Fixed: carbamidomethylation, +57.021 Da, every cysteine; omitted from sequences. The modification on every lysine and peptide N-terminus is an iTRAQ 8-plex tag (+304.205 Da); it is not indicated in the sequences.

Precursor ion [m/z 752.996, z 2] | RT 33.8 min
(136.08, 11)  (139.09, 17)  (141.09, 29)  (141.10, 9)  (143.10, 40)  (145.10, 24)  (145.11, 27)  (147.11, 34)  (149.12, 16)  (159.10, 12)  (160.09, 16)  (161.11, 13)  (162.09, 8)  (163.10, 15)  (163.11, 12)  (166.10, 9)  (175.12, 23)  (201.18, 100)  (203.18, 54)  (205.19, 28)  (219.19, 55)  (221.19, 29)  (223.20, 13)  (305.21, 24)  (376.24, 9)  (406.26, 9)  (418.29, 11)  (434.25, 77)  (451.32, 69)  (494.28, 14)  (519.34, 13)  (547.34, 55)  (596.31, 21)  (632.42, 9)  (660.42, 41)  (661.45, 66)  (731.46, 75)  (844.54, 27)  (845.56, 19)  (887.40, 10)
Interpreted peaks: tag ion (305.21), a1 (406.26), b1 (434.25), y1 (451.32), a2 (519.34), b2 (547.34), a3 (632.42), b3 (660.42), y3 (661.45), b4 (731.46), b5 (844.54)
Call: ELIAIPLK
P(correct): 98%
Runners-up: n/a
Monoisotopic mass: 1503.9850 Da
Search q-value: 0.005
From protein: Cell division protein (ftsH, B0JPM0)
Residues: 108-115
Organism: Microcystis aeruginosa
Measured neutral mass: 1503.977 Da

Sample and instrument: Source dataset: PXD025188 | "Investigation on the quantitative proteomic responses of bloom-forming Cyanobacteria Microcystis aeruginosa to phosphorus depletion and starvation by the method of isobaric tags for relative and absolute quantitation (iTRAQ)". The sample was obtained from Microcystis aeruginosa. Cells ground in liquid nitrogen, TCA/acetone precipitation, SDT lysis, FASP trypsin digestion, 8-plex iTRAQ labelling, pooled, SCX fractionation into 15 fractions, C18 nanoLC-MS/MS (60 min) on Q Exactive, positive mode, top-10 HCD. Recorded for this sample: strain: FACHB-905; material: cells; medium: BG-11 with varied phosphorus; time: 7 days; mixed conditions: phosphorus 5.4 mg/L (2 replicates), 0.054 mg/L (3 replicates), 0 mg/L (3 replicates); fraction: SCX fraction 6. Cleavage enzyme: trypsin. Mass spectrometer Q Exactive HF, fragmentation HCD.